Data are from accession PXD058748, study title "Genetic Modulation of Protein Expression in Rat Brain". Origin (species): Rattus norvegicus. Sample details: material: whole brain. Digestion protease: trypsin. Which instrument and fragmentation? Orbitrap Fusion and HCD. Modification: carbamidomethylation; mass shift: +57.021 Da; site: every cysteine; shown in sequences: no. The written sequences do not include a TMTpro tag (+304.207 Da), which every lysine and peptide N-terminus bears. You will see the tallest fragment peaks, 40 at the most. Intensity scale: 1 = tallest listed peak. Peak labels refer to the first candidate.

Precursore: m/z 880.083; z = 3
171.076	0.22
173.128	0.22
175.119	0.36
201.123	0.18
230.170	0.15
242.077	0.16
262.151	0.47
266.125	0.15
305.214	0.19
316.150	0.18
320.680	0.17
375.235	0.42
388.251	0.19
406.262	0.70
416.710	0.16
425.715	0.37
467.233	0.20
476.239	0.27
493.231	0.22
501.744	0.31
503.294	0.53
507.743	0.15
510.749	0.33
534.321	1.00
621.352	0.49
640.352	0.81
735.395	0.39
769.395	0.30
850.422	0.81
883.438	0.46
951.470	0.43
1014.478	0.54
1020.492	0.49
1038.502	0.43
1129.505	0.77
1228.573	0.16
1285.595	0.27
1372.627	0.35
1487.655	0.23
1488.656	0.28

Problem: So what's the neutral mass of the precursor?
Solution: 2637.227 Da, calculated as (m/z − 1.00728) × 3.

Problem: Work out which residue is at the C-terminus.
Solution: That is arginine (R).

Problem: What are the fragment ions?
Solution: 175.119 y1, 262.151 y2, 375.235 y3, 503.294 y4, 640.352 y5, 320.680 y5++, 769.395 y6, 883.438 y7, 1014.478 y8, 507.743 y8++, 1129.505 y9, 1228.573 y10, 1285.595 y11, 1372.627 y12, 1487.655 y13, 406.262 b1, 534.321 b2, 621.352 b3, 735.395 b4, 850.422 b5, 951.470 b6, 1038.502 b7, 1020.492 b7-H2O, 173.128 SL-CO internal, 201.123 SL internal, 266.125 HQ internal, 316.150 SLD internal, 305.214 tag ion, 1488.656 y13 13C

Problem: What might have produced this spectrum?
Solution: TQSNDTSLDSGVDMNEHQLSR - almost certain, 99%

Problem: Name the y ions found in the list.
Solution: y1, y2, y3, y4, y5, y6, y7, y8, y9, y10, y11, y12 and y13.

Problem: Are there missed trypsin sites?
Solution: It has none.